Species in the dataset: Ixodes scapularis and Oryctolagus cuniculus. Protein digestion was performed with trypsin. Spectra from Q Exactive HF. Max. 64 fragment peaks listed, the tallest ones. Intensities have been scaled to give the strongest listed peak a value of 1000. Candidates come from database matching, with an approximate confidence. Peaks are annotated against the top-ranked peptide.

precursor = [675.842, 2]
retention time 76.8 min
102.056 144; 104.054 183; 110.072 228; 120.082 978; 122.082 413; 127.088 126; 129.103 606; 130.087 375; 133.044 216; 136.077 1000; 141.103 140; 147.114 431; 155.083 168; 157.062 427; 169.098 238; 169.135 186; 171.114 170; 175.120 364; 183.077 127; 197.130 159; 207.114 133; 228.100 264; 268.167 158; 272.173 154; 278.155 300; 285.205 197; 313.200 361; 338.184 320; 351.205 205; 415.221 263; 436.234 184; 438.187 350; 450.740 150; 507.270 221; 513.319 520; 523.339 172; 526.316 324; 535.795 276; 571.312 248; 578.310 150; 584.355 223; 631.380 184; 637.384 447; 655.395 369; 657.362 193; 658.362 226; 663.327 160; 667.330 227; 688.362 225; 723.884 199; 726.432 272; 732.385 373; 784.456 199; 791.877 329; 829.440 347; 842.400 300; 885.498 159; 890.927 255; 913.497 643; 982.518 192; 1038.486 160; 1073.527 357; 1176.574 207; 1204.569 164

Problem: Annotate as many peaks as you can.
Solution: 120.082 [imm F], 913.497 [b_8+], 129.103 [y_1-H2O+], 637.384 [b_6+], 147.114 [y_1+], 130.087 [y_1-NH3+], 313.200 [b_3+], 1073.527 [b_9+], 438.187 [y_3+], 278.155 [y_2+], 667.330 [precursor-NH3++], 133.044 [imm C(cam)], 1176.574 [a_10+], 784.456 [b_7+], 285.205 [a_3+], 104.054 [imm M], 523.339 [b_5+], 1204.569 [b_10+], 1038.486 [y_8+], 885.498 [a_8+], 102.056 [imm E]

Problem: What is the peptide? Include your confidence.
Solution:
1. RGVPLNFEC[Carbamidomethyl]MK - secure, 99%

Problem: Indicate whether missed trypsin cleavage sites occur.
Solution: 1 in total, after R1.